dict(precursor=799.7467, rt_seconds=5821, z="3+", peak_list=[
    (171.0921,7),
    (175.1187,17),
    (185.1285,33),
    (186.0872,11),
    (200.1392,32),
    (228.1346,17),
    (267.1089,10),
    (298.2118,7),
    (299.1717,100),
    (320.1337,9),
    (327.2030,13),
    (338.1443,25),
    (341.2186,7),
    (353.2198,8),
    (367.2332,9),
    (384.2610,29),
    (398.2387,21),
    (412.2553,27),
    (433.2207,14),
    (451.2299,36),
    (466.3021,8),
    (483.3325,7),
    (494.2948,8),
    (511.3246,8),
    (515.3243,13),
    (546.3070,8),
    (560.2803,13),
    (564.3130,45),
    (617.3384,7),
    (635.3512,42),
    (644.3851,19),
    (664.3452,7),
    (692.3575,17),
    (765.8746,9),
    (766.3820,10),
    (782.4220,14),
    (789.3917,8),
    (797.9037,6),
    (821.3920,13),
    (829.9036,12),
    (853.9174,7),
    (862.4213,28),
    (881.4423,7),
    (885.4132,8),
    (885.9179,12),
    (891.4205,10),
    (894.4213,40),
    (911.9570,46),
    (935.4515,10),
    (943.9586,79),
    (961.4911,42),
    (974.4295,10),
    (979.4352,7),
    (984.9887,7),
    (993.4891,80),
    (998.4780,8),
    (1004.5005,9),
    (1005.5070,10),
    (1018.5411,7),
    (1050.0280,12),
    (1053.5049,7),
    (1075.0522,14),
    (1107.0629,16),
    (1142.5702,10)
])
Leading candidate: IANIVVEQM[+15.9949]GGPVENADEALRR 0.99
Mods: oxidation on M9
Residues whose order the peaks leave open: G10-D17, E18-R21
Fragment ions: 175.1187 y1 | 185.1285 b2 | 186.0872 internal-AN | 200.1392 internal-NI-CO | 228.1346 internal-NI | 299.1717 b3 | 327.2030 internal-NIV | 384.2610 a4 | 398.2387 internal-ANIV | 412.2553 b4 | 483.3325 a5 | 494.2948 b5-NH3 | 511.3246 b5 | 644.3851 y5 | 692.3575 y13++ | 765.8746 y14++ | 766.3820 y14++ isotope | 797.9037 y15-CH4SO++ | 821.3920 y15-NH3++ | 829.9036 y15++ | 862.4213 y16-CH4SO++ | 885.4132 y16-H2O++ | 885.9179 y16-NH3++ | 894.4213 y16++ | 911.9570 y17-CH4SO++ | 935.4515 y17-NH3++ | 943.9586 y17++ | 961.4911 y18-CH4SO++ | 984.9887 y18-NH3++ | 993.4891 y18++ | 1050.0280 y19++ | 1075.0522 y20-CH4SO++ | 1107.0629 y20++ | 1142.5702 y21++

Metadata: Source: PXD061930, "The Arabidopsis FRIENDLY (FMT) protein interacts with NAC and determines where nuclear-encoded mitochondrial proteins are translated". Sample species: Arabidopsis thaliana. Recorded for this sample: material: seedlings; time: 8 days growth, 6 h biotin labelling; medium: liquid medium; extract: streptavidin-purified biotinylated proteins, on-bead trypsin digest. The proteins were cleaved with trypsin. The peptides were measured on Q Exactive Plus.